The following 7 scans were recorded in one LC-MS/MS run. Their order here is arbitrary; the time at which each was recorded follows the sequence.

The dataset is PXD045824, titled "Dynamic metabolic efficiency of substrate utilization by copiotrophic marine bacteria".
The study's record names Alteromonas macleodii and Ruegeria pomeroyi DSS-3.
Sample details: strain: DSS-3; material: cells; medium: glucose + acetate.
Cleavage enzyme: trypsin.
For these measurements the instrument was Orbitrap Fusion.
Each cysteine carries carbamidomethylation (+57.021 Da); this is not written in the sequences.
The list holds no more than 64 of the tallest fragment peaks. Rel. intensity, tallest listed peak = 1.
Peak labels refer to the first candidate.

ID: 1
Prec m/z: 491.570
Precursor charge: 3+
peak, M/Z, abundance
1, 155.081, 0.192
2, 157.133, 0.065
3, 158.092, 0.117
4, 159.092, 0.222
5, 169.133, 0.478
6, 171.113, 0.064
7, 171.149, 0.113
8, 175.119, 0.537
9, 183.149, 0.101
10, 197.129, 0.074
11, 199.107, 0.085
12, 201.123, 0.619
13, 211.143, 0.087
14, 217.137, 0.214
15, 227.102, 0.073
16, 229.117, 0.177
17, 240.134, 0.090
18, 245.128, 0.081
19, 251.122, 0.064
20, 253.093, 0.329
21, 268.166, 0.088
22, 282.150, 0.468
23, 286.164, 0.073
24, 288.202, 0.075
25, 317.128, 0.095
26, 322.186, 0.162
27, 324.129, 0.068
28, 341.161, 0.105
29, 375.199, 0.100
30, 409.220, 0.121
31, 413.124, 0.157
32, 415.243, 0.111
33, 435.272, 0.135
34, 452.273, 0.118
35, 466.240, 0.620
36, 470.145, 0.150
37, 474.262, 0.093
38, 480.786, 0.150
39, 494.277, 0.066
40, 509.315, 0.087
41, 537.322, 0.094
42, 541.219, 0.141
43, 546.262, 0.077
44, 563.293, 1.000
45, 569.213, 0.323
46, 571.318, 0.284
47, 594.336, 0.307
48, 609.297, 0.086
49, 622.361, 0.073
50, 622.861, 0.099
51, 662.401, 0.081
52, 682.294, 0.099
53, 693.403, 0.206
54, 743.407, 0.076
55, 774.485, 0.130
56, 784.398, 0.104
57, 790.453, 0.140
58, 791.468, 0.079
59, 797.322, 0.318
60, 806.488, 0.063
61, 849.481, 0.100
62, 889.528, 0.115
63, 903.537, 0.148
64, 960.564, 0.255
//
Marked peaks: 175.119 y1; 409.220 y3; 466.240 y4; 563.293 y5; 282.150 y5^2; 253.093 b2; 413.124 b3; 470.145 b4; 569.213 b5; 682.294 b6; 797.322 b7; 158.092 y1-NH3; 546.262 y5-NH3; 541.219 a5; 268.166 internal LPG; 317.128 internal CGV
Call: DHCGVLDLPGFSR
Certainty: 99%
tR = 96.3 min

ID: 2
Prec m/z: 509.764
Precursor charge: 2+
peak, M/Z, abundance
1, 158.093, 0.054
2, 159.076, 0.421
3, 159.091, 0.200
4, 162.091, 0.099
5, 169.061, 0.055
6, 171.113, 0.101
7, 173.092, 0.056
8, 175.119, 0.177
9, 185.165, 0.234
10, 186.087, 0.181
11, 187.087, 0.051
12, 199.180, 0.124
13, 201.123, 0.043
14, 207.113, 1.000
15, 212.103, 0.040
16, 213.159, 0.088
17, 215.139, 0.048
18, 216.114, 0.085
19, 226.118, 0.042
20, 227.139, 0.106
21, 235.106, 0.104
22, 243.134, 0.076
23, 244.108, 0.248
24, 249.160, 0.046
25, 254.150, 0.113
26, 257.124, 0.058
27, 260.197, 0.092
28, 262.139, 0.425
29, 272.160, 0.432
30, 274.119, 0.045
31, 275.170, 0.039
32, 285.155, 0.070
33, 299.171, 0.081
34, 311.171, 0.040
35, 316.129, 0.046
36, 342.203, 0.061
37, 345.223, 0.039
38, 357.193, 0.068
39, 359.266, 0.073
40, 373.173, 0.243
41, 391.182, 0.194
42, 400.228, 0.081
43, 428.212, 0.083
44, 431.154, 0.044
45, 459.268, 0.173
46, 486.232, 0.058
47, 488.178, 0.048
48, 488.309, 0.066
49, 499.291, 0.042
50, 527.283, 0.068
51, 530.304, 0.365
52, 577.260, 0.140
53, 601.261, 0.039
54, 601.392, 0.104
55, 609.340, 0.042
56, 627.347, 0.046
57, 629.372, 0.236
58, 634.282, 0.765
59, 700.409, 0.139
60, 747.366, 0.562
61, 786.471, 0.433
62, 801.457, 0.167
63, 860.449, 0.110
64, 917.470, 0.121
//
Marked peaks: 262.139 y2; 391.182 y3; 577.260 y4; 634.282 y5; 747.366 y6; 860.449 y7; 917.470 y8; 159.076 b2; 272.160 b3; 373.173 y3-H2O; 254.150 b3-H2O; 357.193 internal LGW; 431.154 internal WED; 486.232 internal LGWE; 488.178 internal GWED; 159.091 immonium W
Call: TGLLGWEDK
Certainty: 99%
tR = 84.9 min

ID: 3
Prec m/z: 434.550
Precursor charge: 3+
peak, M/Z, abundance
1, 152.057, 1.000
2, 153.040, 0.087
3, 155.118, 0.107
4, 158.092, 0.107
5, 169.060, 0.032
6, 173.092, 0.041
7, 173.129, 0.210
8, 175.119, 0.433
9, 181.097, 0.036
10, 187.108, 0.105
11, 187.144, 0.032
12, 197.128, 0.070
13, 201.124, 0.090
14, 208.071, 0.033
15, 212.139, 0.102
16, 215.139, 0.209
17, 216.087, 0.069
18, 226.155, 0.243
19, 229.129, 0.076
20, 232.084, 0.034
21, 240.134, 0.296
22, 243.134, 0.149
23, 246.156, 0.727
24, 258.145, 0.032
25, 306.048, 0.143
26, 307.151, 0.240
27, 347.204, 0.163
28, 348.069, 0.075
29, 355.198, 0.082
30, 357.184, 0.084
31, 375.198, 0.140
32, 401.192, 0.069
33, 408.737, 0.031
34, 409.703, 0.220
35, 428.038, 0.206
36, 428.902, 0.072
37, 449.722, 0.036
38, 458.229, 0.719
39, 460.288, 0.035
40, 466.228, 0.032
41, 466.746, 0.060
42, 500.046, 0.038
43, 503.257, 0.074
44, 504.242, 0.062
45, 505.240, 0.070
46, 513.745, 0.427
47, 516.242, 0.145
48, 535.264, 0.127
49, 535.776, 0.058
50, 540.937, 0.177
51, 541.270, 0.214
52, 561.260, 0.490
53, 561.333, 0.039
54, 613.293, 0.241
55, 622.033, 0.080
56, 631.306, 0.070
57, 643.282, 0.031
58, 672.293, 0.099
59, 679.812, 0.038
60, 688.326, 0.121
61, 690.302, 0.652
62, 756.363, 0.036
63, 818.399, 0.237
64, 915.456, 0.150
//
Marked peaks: 175.119 y1; 246.156 y2; 375.198 y3; 504.242 y4; 561.260 y5; 690.302 y6; 818.399 y7; 409.703 y7^2; 915.456 y8; 458.229 y8^2; 258.145 b3; 158.092 y1-NH3; 229.129 y2-NH3; 357.184 y3-H2O; 672.293 y6-H2O; 401.192 y7-NH3^2; 449.722 y8-NH3^2; 513.745 y9-H2O^2; 240.134 b3-H2O; 466.228 b5-H2O; 173.129 internal SL-CO; 201.124 internal SL; 215.139 internal LE-CO; 226.155 internal PK; 243.134 internal LE; 355.198 internal EPK
Call: GSLEPKEGEEAR
Certainty: 99%
tR = 34.9 min

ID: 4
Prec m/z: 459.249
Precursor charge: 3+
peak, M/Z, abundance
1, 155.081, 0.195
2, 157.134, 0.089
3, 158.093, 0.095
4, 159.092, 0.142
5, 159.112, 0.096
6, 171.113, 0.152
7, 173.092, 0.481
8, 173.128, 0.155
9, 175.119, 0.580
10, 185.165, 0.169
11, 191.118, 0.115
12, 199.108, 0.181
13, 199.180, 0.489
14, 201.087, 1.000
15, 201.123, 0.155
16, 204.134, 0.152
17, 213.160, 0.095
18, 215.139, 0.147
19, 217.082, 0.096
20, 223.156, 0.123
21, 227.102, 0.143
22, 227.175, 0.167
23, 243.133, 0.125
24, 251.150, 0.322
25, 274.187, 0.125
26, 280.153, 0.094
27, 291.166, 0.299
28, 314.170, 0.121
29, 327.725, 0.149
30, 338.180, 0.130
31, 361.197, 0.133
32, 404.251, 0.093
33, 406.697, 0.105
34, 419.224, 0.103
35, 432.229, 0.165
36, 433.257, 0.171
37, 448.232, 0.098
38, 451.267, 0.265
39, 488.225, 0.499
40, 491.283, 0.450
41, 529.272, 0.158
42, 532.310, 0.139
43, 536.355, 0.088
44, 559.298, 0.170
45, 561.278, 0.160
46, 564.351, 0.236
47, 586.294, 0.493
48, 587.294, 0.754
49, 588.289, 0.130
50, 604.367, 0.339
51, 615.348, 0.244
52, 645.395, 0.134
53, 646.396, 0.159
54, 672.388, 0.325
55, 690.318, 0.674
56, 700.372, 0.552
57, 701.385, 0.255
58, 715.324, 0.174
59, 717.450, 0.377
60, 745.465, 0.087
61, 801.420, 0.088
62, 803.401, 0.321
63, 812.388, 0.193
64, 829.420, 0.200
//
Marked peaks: 175.119 y1; 529.272 y4; 586.294 y5; 812.388 y7; 406.697 y7^2; 251.150 b2; 338.180 b3; 451.267 b4; 564.351 b5; 158.093 y1-NH3; 433.257 b4-H2O; 223.156 a2; 536.355 a5
Call: HLSLLPEGPQER
Certainty: 99%
tR = 68.8 min

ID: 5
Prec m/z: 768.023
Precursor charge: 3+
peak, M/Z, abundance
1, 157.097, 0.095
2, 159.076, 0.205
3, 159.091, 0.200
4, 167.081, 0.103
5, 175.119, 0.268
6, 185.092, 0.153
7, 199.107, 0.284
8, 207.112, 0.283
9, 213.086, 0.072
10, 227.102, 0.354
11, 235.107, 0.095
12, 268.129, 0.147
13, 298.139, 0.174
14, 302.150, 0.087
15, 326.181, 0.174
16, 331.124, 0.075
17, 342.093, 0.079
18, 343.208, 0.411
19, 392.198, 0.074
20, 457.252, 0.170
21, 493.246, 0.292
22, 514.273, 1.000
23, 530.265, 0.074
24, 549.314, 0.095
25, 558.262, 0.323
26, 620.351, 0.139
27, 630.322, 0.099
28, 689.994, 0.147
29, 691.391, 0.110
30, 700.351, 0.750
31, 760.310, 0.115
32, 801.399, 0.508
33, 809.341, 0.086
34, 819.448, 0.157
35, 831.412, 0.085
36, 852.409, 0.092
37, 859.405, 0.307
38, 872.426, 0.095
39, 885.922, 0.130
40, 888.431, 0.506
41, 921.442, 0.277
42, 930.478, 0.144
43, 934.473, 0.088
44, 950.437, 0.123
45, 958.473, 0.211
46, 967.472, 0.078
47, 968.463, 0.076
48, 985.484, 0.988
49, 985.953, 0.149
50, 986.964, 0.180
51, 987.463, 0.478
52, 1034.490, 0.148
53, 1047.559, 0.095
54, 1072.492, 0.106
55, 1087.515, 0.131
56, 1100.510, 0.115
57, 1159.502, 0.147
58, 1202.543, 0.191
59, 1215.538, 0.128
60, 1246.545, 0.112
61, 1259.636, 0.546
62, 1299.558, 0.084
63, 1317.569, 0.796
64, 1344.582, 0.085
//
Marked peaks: 175.119 y1; 343.208 y3; 457.252 y4; 514.273 y5; 700.351 y6; 801.399 y7; 888.431 y8; 985.484 y9; 493.246 y9^2; 1100.510 y10; 1215.538 y11; 1344.582 y12; 1072.492 y20^2; 159.076 b2; 331.124 b4; 558.262 b6; 859.405 b9; 958.473 b10; 1087.515 b11; 1202.543 b12; 1317.569 b13; 326.181 y3-NH3; 392.198 y7-H2O^2; 967.472 y9-H2O; 968.463 y9-NH3; 1299.558 b13-H2O; 530.265 a6; 831.412 a9; 930.478 a10; 157.097 internal PS-CO; 167.081 internal PS-H2O; 185.092 internal PS; 213.086 internal DP; 302.150 internal PGF; 159.091 immonium W
Call: ASGDARPGFVEDDPSTWGNPAR
Certainty: 99%
Probably mixed in: YAPEASAESHPDLDQAAGFAVR/3 at m/z 768.03, with 235.107 b2; 549.314 y5; 620.351 y6; 691.391 y7; 819.448 y8; 934.473 y9; 1047.559 y10; 1259.636 y12
tR = 80.6 min

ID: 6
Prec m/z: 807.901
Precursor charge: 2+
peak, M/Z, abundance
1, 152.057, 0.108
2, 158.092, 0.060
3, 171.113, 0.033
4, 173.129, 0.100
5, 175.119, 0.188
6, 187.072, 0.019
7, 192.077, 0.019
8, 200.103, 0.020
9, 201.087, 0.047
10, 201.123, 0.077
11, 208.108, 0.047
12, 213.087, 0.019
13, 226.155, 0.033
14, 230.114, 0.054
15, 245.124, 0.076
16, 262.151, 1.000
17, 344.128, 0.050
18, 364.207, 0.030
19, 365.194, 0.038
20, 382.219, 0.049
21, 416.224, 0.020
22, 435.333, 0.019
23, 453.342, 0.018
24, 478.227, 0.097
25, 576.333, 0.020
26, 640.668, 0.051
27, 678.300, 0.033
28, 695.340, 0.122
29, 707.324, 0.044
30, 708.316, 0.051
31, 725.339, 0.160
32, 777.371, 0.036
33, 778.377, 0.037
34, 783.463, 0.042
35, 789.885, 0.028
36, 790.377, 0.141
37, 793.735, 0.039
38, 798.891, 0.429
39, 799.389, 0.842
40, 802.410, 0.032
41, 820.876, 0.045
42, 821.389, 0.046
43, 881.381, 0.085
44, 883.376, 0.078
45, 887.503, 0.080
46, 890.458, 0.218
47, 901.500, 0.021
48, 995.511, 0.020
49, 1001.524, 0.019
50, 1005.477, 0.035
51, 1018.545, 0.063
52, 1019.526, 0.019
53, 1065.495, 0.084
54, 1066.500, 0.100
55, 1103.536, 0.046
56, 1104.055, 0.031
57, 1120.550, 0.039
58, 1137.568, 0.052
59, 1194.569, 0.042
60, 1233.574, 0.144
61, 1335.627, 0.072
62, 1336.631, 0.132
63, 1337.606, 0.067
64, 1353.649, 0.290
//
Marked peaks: 175.119 y1; 262.151 y2; 478.227 y4; 678.300 y6; 777.371 y7; 890.458 y8; 1005.477 y9; 1233.574 y11; 695.340 y12^2; 382.219 b3; 725.339 b6; 1137.568 b10; 1353.649 b12; 158.092 y1-NH3; 245.124 y2-NH3; 208.108 b2-H2O; 364.207 b3-H2O; 365.194 b3-NH3; 707.324 b6-H2O; 708.316 b6-NH3; 821.389 b7-NH3; 1120.550 b10-NH3; 1335.627 b12-H2O; 1336.631 b12-NH3; 798.891 p-H2O^2; 799.389 p-NH3^2; 171.113 internal VA; 201.087 internal AE; 344.128 internal PMD
Call: QPRPMDLVAETDSR
Certainty: 99%
tR = 68.1 min

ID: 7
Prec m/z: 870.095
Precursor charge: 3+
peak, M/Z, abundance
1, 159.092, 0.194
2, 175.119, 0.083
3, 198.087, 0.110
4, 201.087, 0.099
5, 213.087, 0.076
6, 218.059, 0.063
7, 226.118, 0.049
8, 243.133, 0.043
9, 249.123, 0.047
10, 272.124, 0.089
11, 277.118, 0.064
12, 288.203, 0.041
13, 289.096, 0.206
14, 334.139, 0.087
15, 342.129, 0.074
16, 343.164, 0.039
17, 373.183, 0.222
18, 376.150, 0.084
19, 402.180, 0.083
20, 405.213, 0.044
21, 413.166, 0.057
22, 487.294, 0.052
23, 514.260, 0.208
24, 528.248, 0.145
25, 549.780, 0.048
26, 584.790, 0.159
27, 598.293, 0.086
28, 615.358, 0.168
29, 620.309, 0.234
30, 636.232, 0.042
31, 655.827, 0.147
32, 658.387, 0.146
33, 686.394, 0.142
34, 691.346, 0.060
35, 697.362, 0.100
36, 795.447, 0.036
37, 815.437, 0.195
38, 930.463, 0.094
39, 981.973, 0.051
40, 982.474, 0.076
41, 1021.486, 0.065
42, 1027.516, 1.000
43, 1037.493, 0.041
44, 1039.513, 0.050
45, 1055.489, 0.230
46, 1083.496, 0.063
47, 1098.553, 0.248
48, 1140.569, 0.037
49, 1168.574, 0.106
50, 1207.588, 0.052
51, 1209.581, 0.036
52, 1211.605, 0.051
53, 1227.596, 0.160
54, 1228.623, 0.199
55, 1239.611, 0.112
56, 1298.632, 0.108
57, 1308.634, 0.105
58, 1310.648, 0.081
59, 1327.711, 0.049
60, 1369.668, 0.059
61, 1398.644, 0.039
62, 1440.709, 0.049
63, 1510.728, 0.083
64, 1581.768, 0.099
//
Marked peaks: 175.119 y1; 288.203 y2; 487.294 y4; 615.358 y6; 686.394 y7; 815.437 y8; 930.463 y9; 1027.516 y10; 514.260 y10^2; 1098.553 y11; 549.780 y11^2; 1227.596 y12; 1298.632 y13; 1369.668 y14; 1440.709 y15; 373.183 b3; 598.293 b5; 697.362 b6; 1055.489 b9; 528.248 b9^2; 1168.574 b10; 584.790 b10^2; 1239.611 b11; 620.309 b11^2; 1310.648 b12; 655.827 b12^2; 691.346 b13^2; 1510.728 b14; 1581.768 b15; 1209.581 y12-H2O; 201.087 internal AE; 213.087 internal DP; 226.118 internal PQ; 272.124 internal VGD; 342.129 internal PDE; 343.164 internal AAAE; 413.166 internal EAPD; 159.092 immonium W
Call: RTDPQVGDWLAAAEAPDEAGAAQLR
Certainty: 99%
Probably mixed in: FEGVTSVEALDDMTVK/2 at m/z 870.92, with 277.118 b2; 334.139 b3; 1021.486 y9; 1207.588 y11; 1308.634 y12
tR = 104.7 min